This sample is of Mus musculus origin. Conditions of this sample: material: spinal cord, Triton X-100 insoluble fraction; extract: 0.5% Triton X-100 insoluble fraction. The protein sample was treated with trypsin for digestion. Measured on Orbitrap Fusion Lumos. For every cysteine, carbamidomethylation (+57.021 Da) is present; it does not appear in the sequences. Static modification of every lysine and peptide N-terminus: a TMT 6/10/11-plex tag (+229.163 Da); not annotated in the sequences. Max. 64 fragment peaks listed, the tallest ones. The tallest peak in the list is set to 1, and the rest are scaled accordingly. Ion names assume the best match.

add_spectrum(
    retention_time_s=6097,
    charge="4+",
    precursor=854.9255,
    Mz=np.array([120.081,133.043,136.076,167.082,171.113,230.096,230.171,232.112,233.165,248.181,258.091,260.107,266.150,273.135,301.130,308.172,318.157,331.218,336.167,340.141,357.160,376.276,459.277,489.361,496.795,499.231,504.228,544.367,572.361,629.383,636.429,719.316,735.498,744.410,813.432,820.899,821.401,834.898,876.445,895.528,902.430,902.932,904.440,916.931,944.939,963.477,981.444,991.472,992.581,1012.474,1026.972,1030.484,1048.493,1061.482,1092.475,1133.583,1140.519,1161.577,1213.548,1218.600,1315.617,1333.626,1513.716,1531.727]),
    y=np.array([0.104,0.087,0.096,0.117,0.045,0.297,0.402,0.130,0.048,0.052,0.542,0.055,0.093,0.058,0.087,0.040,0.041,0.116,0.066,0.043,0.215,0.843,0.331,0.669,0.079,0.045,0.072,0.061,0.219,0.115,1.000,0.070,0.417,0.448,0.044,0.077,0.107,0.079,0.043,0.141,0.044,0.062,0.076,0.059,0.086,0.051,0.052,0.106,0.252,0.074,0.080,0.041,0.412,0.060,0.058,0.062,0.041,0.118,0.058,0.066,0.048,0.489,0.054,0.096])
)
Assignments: 120.08 [imm. F]; 133.04 [imm. C(cam)]; 136.08 [imm. Y]; 171.11 [LG internal]; 230.10 [PC-CO internal]; 230.17 [intact tag]; 232.11 [CV-CO internal]; 258.09 [PC internal]; 260.11 [CV internal]; 273.14 [HY-CO internal]; 301.13 [HY internal]; 318.16 [PTH-H2O internal]; 331.22 [b1]; 336.17 [PTH internal]; 357.16 [PCV internal]; 376.28 [y1]; 459.28 [b2]; 489.36 [y2]; 496.80 [y6 2+]; 499.23 [PTHY internal]; 504.23 [PCVF internal]; 544.37 [a3]; 572.36 [b3]; 629.38 [b4]; 636.43 [y3]; 719.32 [PTHYGY internal]; 735.50 [y4]; 744.41 [b5]; 834.90 [b14 2+]; 876.45 [a6]; 895.53 [y5]; 904.44 [b6]; 944.94 [b16 2+]; 963.48 [a7]; 991.47 [b7]; 992.58 [y6]; 1030.48 [b8-H2O]; 1048.49 [b8]; 1061.48 [b18-NH3 2+]; 1133.58 [a9]; 1140.52 [b20-NH3 2+]; 1161.58 [b9]; 1218.60 [b10]; 1315.62 [b11-H2O]; 1333.63 [b11]; 1513.72 [b13-H2O]; 1531.73 [b13]
Candidate peptides:
#1 TQLGDCSGIGDPTHYGYSTGQPCVFIK, 99%
Molecular formula: C144[13C]8H232N36[15N]2O47S2
Calculated mass: 3415.6583 Da
Precursor mass error: +4.3 ppm
Share of listed intensity explained: 89%
Cleavages seen: 20 of 26
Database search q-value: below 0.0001
Protein's organism: Mus musculus
Measured neutral mass: 3415.673 Da